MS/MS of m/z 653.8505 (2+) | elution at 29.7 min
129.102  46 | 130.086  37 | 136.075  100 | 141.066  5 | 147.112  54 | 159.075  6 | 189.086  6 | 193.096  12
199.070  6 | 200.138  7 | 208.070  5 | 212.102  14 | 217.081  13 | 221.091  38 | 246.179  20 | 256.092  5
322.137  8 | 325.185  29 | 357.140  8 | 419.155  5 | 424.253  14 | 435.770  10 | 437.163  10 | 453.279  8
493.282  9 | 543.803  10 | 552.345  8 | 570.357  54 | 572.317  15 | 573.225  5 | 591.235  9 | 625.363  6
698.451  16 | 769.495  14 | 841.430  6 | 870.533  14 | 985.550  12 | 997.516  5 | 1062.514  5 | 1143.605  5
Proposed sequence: YGTDTAKPNLVK - almost certain, 99%
Molecular formula: C58H95N15O19; Theoretical neutral mass: 1305.6929 Da; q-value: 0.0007; Species: Nitrospira moscoviensis; Precursor neutral mass: 1305.686 Da; Order not shown by the fragments: P8-L10
Peaks accounted for:
129.10  y1-H2O
130.09  y1-NH3
136.08  immonium Y
141.07  int. GT-H2O
147.11  y1
159.08  int. GT
189.09  int. TD-CO
193.10  a2
199.07  int. TD-H2O
200.14  int. AK
212.10  int. PN
217.08  int. TD
221.09  b2
246.18  y2
322.14  b3
325.19  int. PNL
419.16  b4-H2O
424.25  int. PNLV
435.77  y8++
437.16  b4
453.28  int. KPNL
493.28  y9++
543.80  y10++
570.36  y5
572.32  y11++
591.24  b6-H2O
698.45  y6
769.50  y7
870.53  y8
985.55  y9

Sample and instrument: The sample was sourced from Nitrospira moscoviensis. Sample details: run type: fraction series; strain: M-1; genome: NZ_CP011801.1; material: cells; medium: NOB mineral salts medium with nitrite; setting: membrane bioreactor, steady state; extract: soluble protein fraction, high pH reversed-phase fractionated; fraction: high pH fraction 2. Proteins were cut into peptides with trypsin. Which instrument? Q Exactive.